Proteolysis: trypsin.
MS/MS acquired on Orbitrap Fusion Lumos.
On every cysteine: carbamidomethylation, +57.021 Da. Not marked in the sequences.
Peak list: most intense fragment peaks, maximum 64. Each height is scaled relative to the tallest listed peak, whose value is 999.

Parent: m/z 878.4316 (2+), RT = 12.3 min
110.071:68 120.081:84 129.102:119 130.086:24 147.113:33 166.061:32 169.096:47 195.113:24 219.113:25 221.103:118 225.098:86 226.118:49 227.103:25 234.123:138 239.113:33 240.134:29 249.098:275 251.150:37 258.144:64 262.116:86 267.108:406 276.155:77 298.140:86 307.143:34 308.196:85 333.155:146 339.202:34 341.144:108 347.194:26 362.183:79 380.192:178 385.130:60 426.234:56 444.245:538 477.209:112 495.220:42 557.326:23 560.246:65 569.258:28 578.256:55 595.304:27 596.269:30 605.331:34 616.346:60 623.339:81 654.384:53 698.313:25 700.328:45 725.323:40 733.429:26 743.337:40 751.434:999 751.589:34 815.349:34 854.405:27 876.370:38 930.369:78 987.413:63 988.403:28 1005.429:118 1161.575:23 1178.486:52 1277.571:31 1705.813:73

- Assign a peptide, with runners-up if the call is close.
  EHLDTFFDPPLPAEK
Confidence in the match: confident, 99%

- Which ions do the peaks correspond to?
  751.43 = y7, 444.25 = y4, 267.11 = b2, 249.10 = b2-H2O, 380.19 = b3, 129.10 = y1-H2O, 1005.43 = b8, 477.21 = b4-H2O, 298.14 = internal PAE, 308.20 = internal PPL, 120.08 = imm(F), 362.18 = b3-H2O, 276.16 = y2, 110.07 = imm(H), 258.14 = y2-H2O, 987.41 = b8-H2O, 426.23 = y4-H2O, 578.26 = b5-H2O, 654.38 = y6, 169.10 = internal PA, 495.22 = b4, 743.34 = b6, 725.32 = b6-H2O, 251.15 = internal HL, 605.33 = internal PPLPAE, 147.11 = y1, 239.11 = a2, 596.27 = b5, 733.43 = y7-H2O, 347.19 = y3, 195.11 = internal PP, 130.09 = y1-NH3, 557.33 = y5

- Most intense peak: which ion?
  At m/z 751.434 the ion is y7, which denotes the last 7 residues (PPLPAEK), charge 1+.

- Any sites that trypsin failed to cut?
  No missed cleavages.

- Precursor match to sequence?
  Theory gives m/z 878.4331; the error is then -1.7 ppm.